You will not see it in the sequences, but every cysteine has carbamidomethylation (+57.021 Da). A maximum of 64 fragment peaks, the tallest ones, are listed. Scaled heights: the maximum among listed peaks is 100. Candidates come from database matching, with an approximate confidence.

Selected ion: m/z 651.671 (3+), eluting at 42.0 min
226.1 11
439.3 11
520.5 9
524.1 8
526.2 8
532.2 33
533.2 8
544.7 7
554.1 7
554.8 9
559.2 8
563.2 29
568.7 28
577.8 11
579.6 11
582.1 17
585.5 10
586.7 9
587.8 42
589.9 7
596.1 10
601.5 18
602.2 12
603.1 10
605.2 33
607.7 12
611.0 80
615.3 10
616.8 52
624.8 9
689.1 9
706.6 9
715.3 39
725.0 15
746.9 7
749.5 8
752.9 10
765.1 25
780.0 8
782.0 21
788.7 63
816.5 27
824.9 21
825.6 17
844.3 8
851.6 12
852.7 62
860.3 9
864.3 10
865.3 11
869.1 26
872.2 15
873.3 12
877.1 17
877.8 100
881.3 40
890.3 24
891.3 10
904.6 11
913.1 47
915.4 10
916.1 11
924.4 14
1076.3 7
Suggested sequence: KAPKPINKGEPHMFQGSS
Match confidence: 99%
PTMs: none
Formula: C86H137N25O25S
From protein: Catalase (cta1, P55306)
Protein positions: 495-512
Species: Schizosaccharomyces pombe
Residues whose order the peaks leave open: P3-K4, P5-N7, G9-E10, P11-M13
Explained peaks: 439.3 is b8++, 526.2 is b14+++, 532.2 is b10++, 585.5 is y16+++, 587.8 is b16+++, 616.8 is b17+++, 715.3 is b13++, 749.5 is b7, 765.1 is y14++, 788.7 is b14++, 852.7 is b15++, 877.8 is y16++, 881.3 is b16++, 890.3 is y8, 891.3 is y8 isotope, 913.1 is y17++, 924.4 is b17++, 1076.3 is y10

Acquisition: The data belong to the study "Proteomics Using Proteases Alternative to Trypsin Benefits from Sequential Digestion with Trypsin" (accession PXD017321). The sample analysed here came from Schizosaccharomyces pombe OY26. The sample: strain: oy26; material: whole cell lysate; extract: in-gel digest with GluC. The digest was prepared with Glu-C. Tandem mass spectra were obtained on LTQ Orbitrap Elite by means of CID fragmentation. MS2 resolution: low (0.5 m/z tolerance).